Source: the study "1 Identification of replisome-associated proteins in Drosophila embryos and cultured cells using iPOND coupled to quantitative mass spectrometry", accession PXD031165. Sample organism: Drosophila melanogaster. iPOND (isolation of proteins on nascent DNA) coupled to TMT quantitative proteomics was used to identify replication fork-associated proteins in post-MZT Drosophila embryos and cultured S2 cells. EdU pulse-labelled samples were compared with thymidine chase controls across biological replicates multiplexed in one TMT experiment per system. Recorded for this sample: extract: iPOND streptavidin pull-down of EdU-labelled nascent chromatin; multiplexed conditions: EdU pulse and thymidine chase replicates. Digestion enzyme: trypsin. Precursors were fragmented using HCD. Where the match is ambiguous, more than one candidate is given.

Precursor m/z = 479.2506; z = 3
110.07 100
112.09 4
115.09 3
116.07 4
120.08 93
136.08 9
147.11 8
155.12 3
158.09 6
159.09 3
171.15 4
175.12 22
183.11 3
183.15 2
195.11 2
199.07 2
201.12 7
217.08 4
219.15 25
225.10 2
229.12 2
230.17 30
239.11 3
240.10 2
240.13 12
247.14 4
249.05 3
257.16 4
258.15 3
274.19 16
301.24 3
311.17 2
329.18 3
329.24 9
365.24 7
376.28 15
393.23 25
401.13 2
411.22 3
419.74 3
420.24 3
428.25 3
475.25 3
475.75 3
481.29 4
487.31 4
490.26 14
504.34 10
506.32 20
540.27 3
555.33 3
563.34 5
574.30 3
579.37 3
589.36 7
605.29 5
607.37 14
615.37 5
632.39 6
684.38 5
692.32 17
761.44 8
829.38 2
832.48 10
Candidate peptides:
* [TMT6plex]-YITHSDSEVR [0.99]
Modifications: a TMT 6/10/11-plex tag on the N-terminus
Calculated monoisotopic mass: 1434.7306 Da
Intensity explained: 53%
Cleavages seen: 8 of 9
Species: Drosophila melanogaster
Measured neutral mass: 1434.730 Da
Order taken from the database: S7-E8
Ion assignments: [(175.12, "y1+"), (274.19, "y2+"), (490.26, "y4+"), (605.29, "y5+"), (692.32, "y6+"), (829.38, "y7+"), (393.23, "b1+"), (506.32, "b2+"), (607.37, "b3+"), (158.09, "y1-NH3+"), (257.16, "y2-NH3+"), (589.36, "b3-H2O+"), (365.24, "a1+"), (579.37, "a3+"), (199.07, "int. SE-H2O"), (201.12, "int. EV-CO"), (217.08, "int. SE"), (225.10, "int. HS"), (229.12, "int. EV"), (239.11, "int. TH"), (110.07, "imm(H)"), (112.09, "imm(R-NH3)"), (136.08, "imm(Y)"), (230.17, "cleaved tag")]